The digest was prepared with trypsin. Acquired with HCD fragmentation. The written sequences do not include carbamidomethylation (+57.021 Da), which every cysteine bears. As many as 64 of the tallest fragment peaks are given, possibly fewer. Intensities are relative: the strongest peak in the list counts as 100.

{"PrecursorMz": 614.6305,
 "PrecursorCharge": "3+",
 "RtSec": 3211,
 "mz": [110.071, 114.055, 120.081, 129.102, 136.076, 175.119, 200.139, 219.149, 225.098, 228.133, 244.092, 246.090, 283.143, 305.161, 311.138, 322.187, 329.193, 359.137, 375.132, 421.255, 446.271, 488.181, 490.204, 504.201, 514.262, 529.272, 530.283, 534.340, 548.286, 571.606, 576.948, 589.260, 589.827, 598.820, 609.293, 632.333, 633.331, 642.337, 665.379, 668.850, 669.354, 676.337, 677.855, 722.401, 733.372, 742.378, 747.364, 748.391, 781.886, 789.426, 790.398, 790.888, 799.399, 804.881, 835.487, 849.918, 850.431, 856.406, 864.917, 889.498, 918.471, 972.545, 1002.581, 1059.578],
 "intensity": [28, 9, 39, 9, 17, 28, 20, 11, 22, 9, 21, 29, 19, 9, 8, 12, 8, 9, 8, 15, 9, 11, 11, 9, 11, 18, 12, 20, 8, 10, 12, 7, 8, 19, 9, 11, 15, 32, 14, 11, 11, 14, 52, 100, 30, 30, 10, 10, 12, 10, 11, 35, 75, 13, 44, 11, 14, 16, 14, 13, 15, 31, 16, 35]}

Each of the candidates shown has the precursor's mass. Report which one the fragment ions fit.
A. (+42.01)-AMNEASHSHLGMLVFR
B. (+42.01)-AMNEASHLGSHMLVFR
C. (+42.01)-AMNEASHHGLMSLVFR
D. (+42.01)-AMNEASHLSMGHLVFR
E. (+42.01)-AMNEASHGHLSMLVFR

Answer: A

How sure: near certain, 99%
Fragment ions: [(110.071, "immonium H"), (114.055, "b1"), (120.081, "immonium F"), (175.119, "y1"), (225.098, "int(SH)"), (244.092, "int(NE)"), (246.090, "int(MN)"), (305.161, "y2-NH3"), (322.187, "y2"), (359.137, "b3"), (375.132, "int(MNE)"), (421.255, "y3"), (488.181, "b4"), (504.201, "b9++"), (534.340, "y4"), (576.948, "y15+++"), (589.260, "b11++"), (598.820, "y10++"), (633.331, "y11-H2O++"), (642.337, "y11++"), (665.379, "y5"), (668.850, "y12-H2O++"), (669.354, "y12-H2O++ M+1"), (677.855, "y12++"), (722.401, "y6"), (733.372, "y13-H2O++"), (742.378, "y13++"), (790.398, "y14-H2O++"), (790.888, "y14-NH3++"), (799.399, "y14++"), (835.487, "y7"), (856.406, "y15-NH3++"), (864.917, "y15++"), (972.545, "y8"), (1059.578, "y9")]